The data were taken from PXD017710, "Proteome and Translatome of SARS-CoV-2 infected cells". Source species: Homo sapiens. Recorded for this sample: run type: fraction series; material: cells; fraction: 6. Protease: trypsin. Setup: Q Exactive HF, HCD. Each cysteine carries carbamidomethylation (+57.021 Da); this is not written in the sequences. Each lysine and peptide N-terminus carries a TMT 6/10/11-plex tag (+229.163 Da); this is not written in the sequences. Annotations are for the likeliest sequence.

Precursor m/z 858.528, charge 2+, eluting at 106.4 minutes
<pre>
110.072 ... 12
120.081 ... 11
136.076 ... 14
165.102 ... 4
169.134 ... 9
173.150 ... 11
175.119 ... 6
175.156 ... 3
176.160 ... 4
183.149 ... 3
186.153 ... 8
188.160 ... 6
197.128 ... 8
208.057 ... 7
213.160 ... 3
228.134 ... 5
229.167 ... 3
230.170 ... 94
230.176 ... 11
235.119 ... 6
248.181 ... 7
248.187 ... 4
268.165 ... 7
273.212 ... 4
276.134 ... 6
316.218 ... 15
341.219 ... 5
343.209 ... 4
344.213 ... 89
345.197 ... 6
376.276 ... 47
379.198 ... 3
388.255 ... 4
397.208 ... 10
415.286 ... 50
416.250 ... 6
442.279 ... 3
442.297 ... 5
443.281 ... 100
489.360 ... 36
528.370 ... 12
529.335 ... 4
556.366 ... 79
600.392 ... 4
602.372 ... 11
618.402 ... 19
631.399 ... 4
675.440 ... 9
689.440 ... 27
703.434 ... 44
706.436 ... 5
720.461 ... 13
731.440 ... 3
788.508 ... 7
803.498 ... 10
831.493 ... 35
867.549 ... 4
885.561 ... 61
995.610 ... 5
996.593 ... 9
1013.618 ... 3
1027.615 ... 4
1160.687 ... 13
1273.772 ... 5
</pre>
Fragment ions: y1 (376.276); y2 (489.360); y3 (618.402); y4 (689.440); y5 (788.508); y6 (885.561); y7 (1013.618); y8 (1160.687); y9 (1273.772); b1 (344.213); b2 (443.281); b3 (556.366); b4 (703.434); b5 (831.493); b7 (1027.615); y3-H2O (600.392); y6-H2O (867.549); y7-H2O (995.610); y7-NH3 (996.593); a1 (316.218); a2 (415.286); a3 (528.370); a4 (675.440); a5 (803.498); int PV-CO (169.134); int PV (197.128); int VI (213.160); int PVA (268.165); int FQ (276.134); int PVAE (397.208); F immonium (120.081); intact tag (230.170)
First choice: NVIFQPVAELK
Match probability: 0.99
Also possible: none
Chemical formula: C75[13C]8H136N16[15N]2O20; Monoisotopic mass: 1715.0387 Da; Bonds covered: 10 of 10; From protein: ATP-dependent 6-phosphofructokinase, platelet type (PFKP, Q01813); Precursor neutral mass: 1715.041 Da